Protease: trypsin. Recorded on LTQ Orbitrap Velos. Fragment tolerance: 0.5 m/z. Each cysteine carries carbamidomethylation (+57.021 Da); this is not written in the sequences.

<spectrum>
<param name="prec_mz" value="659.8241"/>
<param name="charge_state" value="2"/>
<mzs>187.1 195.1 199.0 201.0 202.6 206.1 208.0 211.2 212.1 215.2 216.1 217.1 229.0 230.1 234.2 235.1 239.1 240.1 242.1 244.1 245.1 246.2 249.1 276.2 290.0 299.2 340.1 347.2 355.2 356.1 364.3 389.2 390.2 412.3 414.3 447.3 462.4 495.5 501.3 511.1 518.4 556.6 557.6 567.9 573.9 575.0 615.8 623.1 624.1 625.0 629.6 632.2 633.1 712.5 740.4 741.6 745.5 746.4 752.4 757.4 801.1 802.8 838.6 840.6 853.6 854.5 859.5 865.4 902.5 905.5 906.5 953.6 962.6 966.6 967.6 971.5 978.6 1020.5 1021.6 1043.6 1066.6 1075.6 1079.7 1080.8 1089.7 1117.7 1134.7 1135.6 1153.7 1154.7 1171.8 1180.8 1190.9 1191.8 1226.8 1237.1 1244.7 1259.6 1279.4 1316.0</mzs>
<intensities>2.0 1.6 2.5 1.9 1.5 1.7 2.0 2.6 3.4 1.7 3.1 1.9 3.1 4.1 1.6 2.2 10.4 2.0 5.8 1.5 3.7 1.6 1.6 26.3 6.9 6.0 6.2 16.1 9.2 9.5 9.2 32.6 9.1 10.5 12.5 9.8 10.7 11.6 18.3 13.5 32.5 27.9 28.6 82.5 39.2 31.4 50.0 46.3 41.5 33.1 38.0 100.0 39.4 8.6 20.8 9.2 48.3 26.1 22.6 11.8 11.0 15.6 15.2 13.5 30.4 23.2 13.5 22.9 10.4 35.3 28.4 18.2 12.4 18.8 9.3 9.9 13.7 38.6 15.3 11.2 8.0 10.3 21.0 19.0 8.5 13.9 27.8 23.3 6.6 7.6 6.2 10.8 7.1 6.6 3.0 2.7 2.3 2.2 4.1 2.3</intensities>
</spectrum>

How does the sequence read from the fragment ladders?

A neutral mass of 1317.634 Da follows from the precursor at m/z 659.8241 with charge 2+.

y series (read from the C-terminus; start 19.018, water plus a proton):
y2 276.2: +257.2 = possibly A + W, or C(+57.02) + P, or E + K/Q, or R + T (order not shown)
y3 389.2: +113.0 = L/I
y4 518.4: +129.2 = E
y5 632.2: +113.8 = N
y6 745.5: +113.3 = L/I
y7 905.5: +160.0 = C(+57.02)
y8 1020.5: +115.0 = D
y9 1134.7: +114.2 = N
Spacing between the final y ion and MH+: 183.9 = possibly A + L/I, or P + S (order not shown)

b ladder as read from the N-terminus, with a proton (1.007) as the base:
b? 299.2: +298.2 = a gap of unknown composition
b? 414.3: +115.1 = D
b? 1043.6: +629.3 = a gap of unknown composition
Delta mass, final b ion to full peptide (MH+ minus water): 257.0 = possibly A + W, or C(+57.02) + P, or E + K/Q, or R + T (order not shown)

The steps fix {183.9}NDCLNEL{257.2}, where a mass stands for residues that they leave open. I and L are not distinguished.

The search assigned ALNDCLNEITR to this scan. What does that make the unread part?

AL weighs 184.121, for the gap of 183.9.
TR weighs 257.149, for the gap of 257.2.
Calculated mass 1317.635 Da; observed 1317.634 Da.

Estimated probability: 0.99
Ions assigned:
mz,ion
276.2,y(2) +TR
389.2,y(3) +I
518.4,y(4) +E
632.2,y(5) +N
745.5,y(6) +L
905.5,y(7) +C
1020.5,y(8) +D
511.1,y(8) 2+
1134.7,y(9) +N
567.9,y(9) 2+
299.2,b(3) +ALN
414.3,b(4) +D
1043.6,b(9)
501.3,y(4)-NH3
390.2,y(3) isotope
633.1,y(5) isotope
746.4,y(6) isotope
1021.6,y(8) isotope
1135.6,y(9) isotope